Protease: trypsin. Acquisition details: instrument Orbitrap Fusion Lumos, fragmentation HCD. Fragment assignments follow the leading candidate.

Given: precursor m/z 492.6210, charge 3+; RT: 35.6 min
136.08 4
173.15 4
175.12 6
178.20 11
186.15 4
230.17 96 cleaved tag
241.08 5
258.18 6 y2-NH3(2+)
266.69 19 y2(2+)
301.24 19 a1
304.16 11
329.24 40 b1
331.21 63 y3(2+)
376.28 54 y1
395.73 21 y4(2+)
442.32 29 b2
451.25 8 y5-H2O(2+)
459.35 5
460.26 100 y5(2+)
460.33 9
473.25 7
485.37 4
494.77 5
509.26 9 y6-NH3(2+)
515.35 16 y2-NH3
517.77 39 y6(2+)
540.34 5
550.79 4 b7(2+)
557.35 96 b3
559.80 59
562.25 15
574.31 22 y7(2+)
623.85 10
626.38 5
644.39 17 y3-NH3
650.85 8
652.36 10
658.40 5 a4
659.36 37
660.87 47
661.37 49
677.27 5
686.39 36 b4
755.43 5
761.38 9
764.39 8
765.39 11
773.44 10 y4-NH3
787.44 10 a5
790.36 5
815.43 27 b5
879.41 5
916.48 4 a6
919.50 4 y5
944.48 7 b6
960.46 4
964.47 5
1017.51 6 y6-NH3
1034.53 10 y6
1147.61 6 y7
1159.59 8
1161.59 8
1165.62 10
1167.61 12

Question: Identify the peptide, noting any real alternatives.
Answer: [+229.1629]-VLN[+0.9840]EEERK[+229.1629]
Probability: 0.99

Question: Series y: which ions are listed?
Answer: y1, y2, y3, y4, y5, y6 and y7.